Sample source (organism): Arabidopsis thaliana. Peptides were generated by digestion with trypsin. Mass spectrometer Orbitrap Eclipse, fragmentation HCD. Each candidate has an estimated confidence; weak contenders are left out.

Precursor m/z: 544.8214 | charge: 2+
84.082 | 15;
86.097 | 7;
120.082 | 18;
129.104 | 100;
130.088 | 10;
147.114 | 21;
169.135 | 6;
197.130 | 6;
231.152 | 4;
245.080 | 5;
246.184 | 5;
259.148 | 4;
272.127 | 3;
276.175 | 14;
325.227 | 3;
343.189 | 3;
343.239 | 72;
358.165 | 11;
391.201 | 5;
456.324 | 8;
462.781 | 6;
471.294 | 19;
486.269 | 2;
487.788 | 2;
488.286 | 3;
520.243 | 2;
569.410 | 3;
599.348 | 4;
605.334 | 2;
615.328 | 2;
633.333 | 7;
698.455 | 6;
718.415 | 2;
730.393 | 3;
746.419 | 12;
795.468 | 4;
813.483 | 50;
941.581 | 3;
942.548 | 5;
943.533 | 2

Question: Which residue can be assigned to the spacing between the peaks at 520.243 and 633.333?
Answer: The gap amounts to 113.090; the matching residue is leucine or isoleucine (L/I) at residue mass 113.084.

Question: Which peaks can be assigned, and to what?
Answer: 147.114: y1+ +K | 246.184: y2+ +V | 343.239: y3+ +P | 456.324: y4+ +I | 569.410: y5+ +I | 698.455: y6+ +E | 813.483: y7+ +D | 941.581: y8+ +K | 471.294: y8++ | 276.175: b2+ +FK | 391.201: b3+ +D | 520.243: b4+ +E | 633.333: b5+ +I | 746.419: b6+ +I | 942.548: b8+ +PV | 129.104: y1-H2O+ | 130.088: y1-NH3+ | 325.227: y3-H2O+ | 795.468: y7-H2O+ | 462.781: y8-NH3++ | 259.148: b2-NH3+ | 615.328: b5-H2O+ | 605.334: a5+ | 169.135: internal PV-CO | 197.130: internal PV | 245.080: internal DE | 358.165: internal DEI | 84.082: immonium K-NH3 | 86.097: immonium L/I | 120.082: immonium F

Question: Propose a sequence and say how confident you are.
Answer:
* FKDEIIPVK, high

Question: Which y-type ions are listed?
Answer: y1, y2, y3, y4, y5, y6, y7 and y8.

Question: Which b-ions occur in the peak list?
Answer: b2, b3, b4, b5, b6 and b8.